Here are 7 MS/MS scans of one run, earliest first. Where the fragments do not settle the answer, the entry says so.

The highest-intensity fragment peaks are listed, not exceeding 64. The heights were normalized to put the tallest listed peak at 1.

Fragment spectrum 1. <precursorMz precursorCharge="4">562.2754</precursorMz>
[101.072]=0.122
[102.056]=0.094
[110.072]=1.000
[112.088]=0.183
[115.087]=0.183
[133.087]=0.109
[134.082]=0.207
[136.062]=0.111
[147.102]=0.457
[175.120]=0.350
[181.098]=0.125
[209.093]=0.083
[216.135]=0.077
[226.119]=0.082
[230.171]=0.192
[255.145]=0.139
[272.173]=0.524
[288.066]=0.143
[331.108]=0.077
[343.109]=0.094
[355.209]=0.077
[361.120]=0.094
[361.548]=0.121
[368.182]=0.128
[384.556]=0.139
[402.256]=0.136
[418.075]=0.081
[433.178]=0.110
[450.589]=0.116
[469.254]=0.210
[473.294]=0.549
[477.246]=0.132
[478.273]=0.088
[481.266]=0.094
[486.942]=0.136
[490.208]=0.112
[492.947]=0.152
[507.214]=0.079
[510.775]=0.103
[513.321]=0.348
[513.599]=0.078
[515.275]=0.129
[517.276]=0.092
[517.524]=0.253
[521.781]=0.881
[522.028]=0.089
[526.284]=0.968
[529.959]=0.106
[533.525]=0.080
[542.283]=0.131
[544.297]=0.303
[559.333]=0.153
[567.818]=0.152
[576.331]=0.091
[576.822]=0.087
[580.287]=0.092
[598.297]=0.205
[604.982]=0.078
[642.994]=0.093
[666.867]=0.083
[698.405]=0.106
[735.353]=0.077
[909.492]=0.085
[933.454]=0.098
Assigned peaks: 175.120 is y1+ +R, 272.173 is y2+ +P, 559.333 is b3+ +(+229.16)-ISE, 361.548 is b7+++, 255.145 is y2-NH3+, 469.254 is y4-CH4SO+, 598.297 is y5-CH4SO+, 735.353 is y6-CH4SO+, 933.454 is y8-CH4SO+, 909.492 is b6-NH3+, 576.331 is b8-H3PO4++, 102.056 is immonium E, 110.072 is immonium H, 112.088 is immonium R-NH3, 230.171 is tag ion
Peptide: (+229.16)-ISENPRRS(+79.97)PTHEM(+15.99)NPR (likely, 75%); (+229.16)-ISENPRRSPT(+79.97)HEM(+15.99)NPR (unlikely, 10%)
Too few site-determining ions to place the modification firmly.

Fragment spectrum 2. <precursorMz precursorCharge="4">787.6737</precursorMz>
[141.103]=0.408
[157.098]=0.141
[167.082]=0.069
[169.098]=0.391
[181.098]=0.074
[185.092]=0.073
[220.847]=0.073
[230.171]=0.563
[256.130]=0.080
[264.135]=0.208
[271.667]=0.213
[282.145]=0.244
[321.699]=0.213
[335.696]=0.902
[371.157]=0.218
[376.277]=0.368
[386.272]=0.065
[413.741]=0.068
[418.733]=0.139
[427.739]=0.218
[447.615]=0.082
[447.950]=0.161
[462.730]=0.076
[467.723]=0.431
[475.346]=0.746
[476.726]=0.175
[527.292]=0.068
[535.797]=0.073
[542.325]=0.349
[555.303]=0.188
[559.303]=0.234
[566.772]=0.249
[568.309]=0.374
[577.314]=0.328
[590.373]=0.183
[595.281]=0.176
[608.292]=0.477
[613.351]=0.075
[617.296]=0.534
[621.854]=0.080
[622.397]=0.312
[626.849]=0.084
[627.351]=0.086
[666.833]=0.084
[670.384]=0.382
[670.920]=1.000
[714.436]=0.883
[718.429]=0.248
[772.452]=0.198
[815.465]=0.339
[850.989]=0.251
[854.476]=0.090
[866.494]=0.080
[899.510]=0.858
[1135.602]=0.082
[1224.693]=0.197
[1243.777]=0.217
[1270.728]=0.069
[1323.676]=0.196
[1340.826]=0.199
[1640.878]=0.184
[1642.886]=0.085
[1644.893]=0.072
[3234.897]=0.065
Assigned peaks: 376.277 is y1+ +K(+229.16), 475.346 is y2+ +V, 590.373 is y3+ +D, 718.429 is y4+ +Q, 1243.777 is y7+ +PAK(+229.16), 622.397 is y7++, 1340.826 is y8+ +P, 670.920 is y8++, 447.615 is y8+++, 714.436 is y9++ +S, 815.465 is y11++ +SD, 850.989 is y12++ +A, 899.510 is y13++ +P, 386.272 is b1+ +(+229.16)-R, 476.726 is b6++, 542.325 is b3-H3PO4+, 271.667 is b3-H3PO4++, 670.384 is b4-H3PO4+, 335.696 is b4-H3PO4++, 854.476 is b6-H3PO4+, 427.739 is b6-H3PO4++, 467.723 is b6-H2O++, 566.772 is b8-H2O++, 577.314 is b9-H3PO4++, 617.296 is b9-H2O++, 626.849 is b10-H3PO4++, 666.833 is b10-H2O++, 141.103 is int. PA-CO, 157.098 is int. PS-CO, 167.082 is int. PS-H2O, 169.098 is int. PA, 185.092 is int. PS, 256.130 is int. PAS, 264.135 is int. PSP-H2O, 282.145 is int. PSP, 371.157 is int. PASD, 866.494 is int. PPAK(+229.16)QD, 230.171 is tag ion, 627.351 is b10-H3PO4++ isotope
Peptide: (+229.16)-RSS(+79.97)QPSPTTVPASDSPPAK(+229.16)QDVK(+229.16) (likely, 70%); (+229.16)-RS(+79.97)SQPSPTTVPASDSPPAK(+229.16)QDVK(+229.16) (unlikely, 30%)
Too few site-determining ions to place the modification firmly.

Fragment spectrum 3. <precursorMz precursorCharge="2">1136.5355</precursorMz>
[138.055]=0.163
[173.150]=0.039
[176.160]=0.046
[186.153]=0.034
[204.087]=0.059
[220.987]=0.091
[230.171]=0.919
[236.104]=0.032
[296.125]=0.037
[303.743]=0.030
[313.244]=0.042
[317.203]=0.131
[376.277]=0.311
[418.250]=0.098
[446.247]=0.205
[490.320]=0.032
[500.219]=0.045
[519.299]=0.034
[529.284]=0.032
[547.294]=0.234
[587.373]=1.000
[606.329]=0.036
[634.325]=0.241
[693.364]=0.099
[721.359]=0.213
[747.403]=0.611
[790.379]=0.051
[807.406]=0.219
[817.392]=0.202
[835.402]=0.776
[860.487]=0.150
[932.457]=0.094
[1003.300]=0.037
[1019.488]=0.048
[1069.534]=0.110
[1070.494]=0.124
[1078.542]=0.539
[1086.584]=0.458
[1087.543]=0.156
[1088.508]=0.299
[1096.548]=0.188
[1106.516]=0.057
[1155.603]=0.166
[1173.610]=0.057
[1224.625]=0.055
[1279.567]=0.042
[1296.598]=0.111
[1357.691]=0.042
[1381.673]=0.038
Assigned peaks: 376.277 is y1+ +K(+229.16), 490.320 is y2+ +N, 587.373 is y3+ +P, 747.403 is y4+ +C(+57.02), 860.487 is y5+ +I, 1086.584 is y7+ +PE, 317.203 is b1+ +(+229.16)-S, 446.247 is b2+ +E, 547.294 is b3+ +T, 634.325 is b4+ +S, 721.359 is b5+ +S, 835.402 is b6+ +N, 932.457 is b7+ +P, 1019.488 is b8+ +S, 1155.603 is y8-H3PO4+, 529.284 is b3-H2O+, 817.392 is b6-H2O+, 1088.508 is b9-H3PO4+, 418.250 is a2+, 519.299 is a3+, 606.329 is a4+, 693.364 is a5+, 807.406 is a6+, 1087.543 is precursor-H3PO4++, 500.219 is int. PEIC(+57.02), 230.171 is tag ion
Peptide: (+229.16)-SETSSNPSS(+79.97)PEIC(+57.02)PNK(+229.16) (confident, 98%)

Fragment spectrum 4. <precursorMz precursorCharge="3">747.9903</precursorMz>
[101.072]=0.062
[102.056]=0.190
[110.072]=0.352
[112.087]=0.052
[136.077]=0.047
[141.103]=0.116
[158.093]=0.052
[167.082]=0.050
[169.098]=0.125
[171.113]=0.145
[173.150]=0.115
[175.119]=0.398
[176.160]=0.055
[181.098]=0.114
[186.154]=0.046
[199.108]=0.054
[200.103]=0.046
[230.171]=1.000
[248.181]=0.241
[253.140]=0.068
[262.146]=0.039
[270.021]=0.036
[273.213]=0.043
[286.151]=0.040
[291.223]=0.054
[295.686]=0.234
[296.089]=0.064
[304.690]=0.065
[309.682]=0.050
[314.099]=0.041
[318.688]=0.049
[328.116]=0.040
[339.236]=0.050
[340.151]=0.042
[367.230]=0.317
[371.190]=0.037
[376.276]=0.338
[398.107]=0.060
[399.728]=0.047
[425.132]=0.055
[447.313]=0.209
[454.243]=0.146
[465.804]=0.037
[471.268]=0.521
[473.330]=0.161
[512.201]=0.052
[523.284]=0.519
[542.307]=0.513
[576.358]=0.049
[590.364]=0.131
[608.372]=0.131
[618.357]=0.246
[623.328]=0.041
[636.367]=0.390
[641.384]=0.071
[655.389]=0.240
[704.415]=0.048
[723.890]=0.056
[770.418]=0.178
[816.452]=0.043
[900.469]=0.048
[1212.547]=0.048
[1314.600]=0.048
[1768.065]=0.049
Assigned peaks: 175.119 is y1+ +R, 471.268 is y4+ +PAQ, 542.307 is y5+ +A, 655.389 is y6+ +I, 770.418 is y7+ +D, 367.230 is b1+ +(+229.16)-H, 158.093 is y1-NH3+, 286.151 is y2-NH3+, 454.243 is y4-NH3+, 1212.547 is y11-H3PO4+, 523.284 is b3-H3PO4+, 262.146 is b3-H3PO4++, 636.367 is b4-H3PO4+, 318.688 is b4-H3PO4++, 339.236 is a1+, 141.103 is int. AP-CO, 169.098 is int. AP, 171.113 is int. PT-CO, 181.098 is int. PT-H2O, 199.108 is int. PT, 200.103 is int. AQ, 101.072 is immonium Q, 102.056 is immonium E, 110.072 is immonium H, 112.087 is immonium R-NH3, 230.171 is tag ion
Peptide: (+229.16)-HSS(+79.97)LPTES(+79.97)DEDIAPAQR (possible, 55%); (+229.16)-HS(+79.97)SLPTES(+79.97)DEDIAPAQR (unlikely, 30%); (+229.16)-HSS(+79.97)LPT(+79.97)ESDEDIAPAQR (unlikely, 5%)
Too few site-determining ions to place the modification firmly.

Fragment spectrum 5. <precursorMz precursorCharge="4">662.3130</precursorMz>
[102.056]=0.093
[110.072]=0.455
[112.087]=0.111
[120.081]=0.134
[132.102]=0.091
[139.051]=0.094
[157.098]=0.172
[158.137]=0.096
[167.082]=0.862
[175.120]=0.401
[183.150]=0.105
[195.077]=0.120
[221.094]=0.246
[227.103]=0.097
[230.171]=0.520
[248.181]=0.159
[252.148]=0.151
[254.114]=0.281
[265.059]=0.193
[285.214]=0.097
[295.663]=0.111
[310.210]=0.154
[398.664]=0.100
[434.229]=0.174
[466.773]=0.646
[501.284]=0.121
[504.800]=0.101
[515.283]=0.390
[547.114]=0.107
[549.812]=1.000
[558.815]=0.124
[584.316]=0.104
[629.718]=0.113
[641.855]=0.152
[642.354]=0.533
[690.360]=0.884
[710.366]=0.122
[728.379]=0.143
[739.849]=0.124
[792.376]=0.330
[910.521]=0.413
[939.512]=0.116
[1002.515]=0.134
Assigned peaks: 175.120 is y1+ +R, 310.210 is y3++ +SK(+229.16), 466.773 is y6++ +PTD, 434.229 is b2+ +(+229.16)-M(+15.99)G, 792.376 is b6+, 1002.515 is b8+ +PI, 501.284 is y7-H3PO4++, 549.812 is y8-H3PO4++, 641.855 is y10-H3PO4++, 728.379 is b6-CH4SO+, 112.087 is immonium R-NH3, 230.171 is tag ion
Peptide: (+229.16)-M(+15.99)GPSSSPIPS(+79.97)PSPS(+79.97)PTDSK(+229.16)R (likely, 70%); (+229.16)-M(+15.99)GPSSSPIPS(+79.97)PS(+79.97)PSPTDSK(+229.16)R (unlikely, 10%); (+229.16)-M(+15.99)GPSSSPIPSPS(+79.97)PS(+79.97)PTDSK(+229.16)R (unlikely, 5%)
Too few site-determining ions to place the modification firmly.

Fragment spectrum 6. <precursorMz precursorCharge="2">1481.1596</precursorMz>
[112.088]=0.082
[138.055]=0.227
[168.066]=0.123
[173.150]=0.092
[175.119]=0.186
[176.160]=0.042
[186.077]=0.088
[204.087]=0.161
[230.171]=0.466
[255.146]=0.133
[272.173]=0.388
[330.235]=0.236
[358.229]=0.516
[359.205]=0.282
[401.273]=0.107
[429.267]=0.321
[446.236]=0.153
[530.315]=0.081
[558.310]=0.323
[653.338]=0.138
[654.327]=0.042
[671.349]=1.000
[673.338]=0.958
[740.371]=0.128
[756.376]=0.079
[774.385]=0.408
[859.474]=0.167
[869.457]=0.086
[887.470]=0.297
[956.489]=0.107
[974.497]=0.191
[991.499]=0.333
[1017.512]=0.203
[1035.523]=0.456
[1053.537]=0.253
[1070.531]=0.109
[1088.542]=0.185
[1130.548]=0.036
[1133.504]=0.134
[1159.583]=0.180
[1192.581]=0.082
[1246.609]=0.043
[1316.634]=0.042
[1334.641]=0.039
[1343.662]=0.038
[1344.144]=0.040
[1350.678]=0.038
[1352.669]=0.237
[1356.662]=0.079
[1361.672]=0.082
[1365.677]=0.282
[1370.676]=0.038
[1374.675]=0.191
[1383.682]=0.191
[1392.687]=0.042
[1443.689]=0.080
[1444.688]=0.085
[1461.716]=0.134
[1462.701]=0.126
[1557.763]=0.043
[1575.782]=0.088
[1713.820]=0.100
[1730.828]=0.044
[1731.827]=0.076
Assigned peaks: 175.119 is y1+ +R, 272.173 is y2+ +P, 359.205 is y3+ +S, 446.236 is y4+ +S, 671.349 is y6+ +PQ, 1133.504 is y10+, 358.229 is b1+ +(+229.16)-Q, 429.267 is b2+ +A, 558.310 is b3+ +E, 673.338 is b4+ +D, 774.385 is b5+ +T, 887.470 is b6+ +I, 974.497 is b7+ +S, 1088.542 is b8+ +N, 1159.583 is b9+ +A, 1246.609 is b10+ +S, 1461.716 is b12+ +SQ, 255.146 is y2-NH3+, 653.338 is y6-H2O+, 654.327 is y6-NH3+, 740.371 is y7-H3PO4+, 1035.523 is y10-H3PO4+, 756.376 is b5-H2O+, 869.457 is b6-H2O+, 956.489 is b7-H2O+, 1070.531 is b8-H2O+, 1443.689 is b12-H2O+, 1444.688 is b12-NH3+, 1557.763 is b13-NH3+, 330.235 is a1+, 401.273 is a2+, 530.315 is a3+, 859.474 is a6+, 112.088 is immonium R-NH3, 230.171 is tag ion
Peptide: (+229.16)-QAEDTISNASSQLSS(+79.97)PPTS(+79.97)PQSSPR (probable, 95%)

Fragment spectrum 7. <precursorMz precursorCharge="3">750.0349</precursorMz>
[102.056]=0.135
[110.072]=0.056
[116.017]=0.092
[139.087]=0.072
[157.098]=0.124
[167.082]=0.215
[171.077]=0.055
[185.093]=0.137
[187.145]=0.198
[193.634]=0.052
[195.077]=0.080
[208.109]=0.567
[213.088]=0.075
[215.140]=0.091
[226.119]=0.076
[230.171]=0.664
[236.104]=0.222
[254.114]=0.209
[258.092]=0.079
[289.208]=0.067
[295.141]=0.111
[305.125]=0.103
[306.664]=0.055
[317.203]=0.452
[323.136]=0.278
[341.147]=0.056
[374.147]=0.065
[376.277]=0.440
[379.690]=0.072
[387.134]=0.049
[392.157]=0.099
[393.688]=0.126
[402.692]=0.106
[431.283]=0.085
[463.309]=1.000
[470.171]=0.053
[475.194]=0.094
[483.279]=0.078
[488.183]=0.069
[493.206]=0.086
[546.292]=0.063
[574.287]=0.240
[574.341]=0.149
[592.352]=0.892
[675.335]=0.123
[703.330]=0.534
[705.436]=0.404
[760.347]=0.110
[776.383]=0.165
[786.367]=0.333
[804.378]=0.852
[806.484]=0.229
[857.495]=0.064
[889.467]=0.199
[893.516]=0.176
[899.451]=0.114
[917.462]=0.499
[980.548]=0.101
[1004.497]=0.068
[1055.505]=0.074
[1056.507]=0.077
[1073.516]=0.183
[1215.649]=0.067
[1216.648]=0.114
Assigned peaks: 376.277 is y1+ +K(+229.16), 463.309 is y2+ +S, 592.352 is y3+ +E, 705.436 is y4+ +L, 806.484 is y5+ +T, 893.516 is y6+ +S, 980.548 is y7+ +S, 317.203 is b1+ +(+229.16)-S, 574.287 is b3+ +PC(+57.02), 703.330 is b4+ +E, 804.378 is b5+ +T, 917.462 is b6+ +I, 1004.497 is b7+ +S, 574.341 is y3-H2O+, 786.367 is b5-H2O+, 899.451 is b6-H2O+, 1073.516 is b8-H3PO4+, 289.208 is a1+, 546.292 is a3+, 675.335 is a4+, 776.383 is a5+, 889.467 is a6+, 157.098 is int. PS-CO, 167.082 is int. PS-H2O, 185.093 is int. PS, 187.145 is int. TI-CO, 215.140 is int. TI, 258.092 is int. PC(+57.02), 387.134 is int. PC(+57.02)E, 488.183 is int. PC(+57.02)ET, 102.056 is immonium E, 230.171 is tag ion
Peptide: (+229.16)-SPC(+57.02)ETISS(+79.97)PSSTLESK(+229.16) (confident, 98%)

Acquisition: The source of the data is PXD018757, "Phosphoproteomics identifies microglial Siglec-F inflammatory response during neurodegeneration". The specimen is from Mus musculus. Conditions of this sample: method: TMT labelled, phosphopeptide enrichment, LC-MS/MS. Digested with trypsin. Fragmented using HCD.